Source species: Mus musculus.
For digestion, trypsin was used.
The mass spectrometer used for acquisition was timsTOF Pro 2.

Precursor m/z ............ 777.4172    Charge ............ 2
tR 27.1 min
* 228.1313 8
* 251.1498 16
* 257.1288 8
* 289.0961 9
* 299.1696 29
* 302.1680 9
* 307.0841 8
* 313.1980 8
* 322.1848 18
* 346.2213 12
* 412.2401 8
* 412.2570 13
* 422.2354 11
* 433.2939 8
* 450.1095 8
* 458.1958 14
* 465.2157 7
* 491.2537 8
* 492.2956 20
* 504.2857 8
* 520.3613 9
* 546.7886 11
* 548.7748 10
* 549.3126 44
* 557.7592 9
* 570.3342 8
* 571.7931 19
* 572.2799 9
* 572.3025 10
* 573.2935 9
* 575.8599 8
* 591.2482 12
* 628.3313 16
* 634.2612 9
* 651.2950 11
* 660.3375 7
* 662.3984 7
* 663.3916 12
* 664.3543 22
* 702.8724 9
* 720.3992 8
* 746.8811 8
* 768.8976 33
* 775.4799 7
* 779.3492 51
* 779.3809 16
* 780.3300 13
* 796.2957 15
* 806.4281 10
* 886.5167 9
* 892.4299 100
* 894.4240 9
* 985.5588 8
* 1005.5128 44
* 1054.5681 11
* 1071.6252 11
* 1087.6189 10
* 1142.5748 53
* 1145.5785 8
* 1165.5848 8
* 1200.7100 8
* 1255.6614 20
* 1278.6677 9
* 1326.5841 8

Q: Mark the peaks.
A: 228.1313 = b(2), 251.1498 = internal-LH, 289.0961 = internal-QC[+57.0215], 299.1696 = b(3), 322.1848 = internal-ALH, 412.2570 = b(4), 491.2537 = y(5), 492.2956 = internal-HLLQ, 549.3126 = b(5), 571.7931 = y(10)²⁺, 628.3313 = y(11)²⁺, 634.2612 = y(6)-NH3, 651.2950 = y(6), 662.3984 = b(6), 720.3992 = y(13)²⁺, 768.8976 = prec-NH3²⁺, 775.4799 = b(7), 779.3492 = y(7), 886.5167 = b(8)-NH3, 892.4299 = y(8), 1005.5128 = y(9), 1142.5748 = y(10), 1255.6614 = y(11), 1278.6677 = b(12)

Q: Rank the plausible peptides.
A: NLALHLLQC[+57.0215]SGATR (confident)

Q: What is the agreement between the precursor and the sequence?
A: From the calculated m/z, 777.4145, an error of +3.5 ppm follows.

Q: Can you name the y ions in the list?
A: y5, y6, y7, y8, y9, y10, y11 and y13.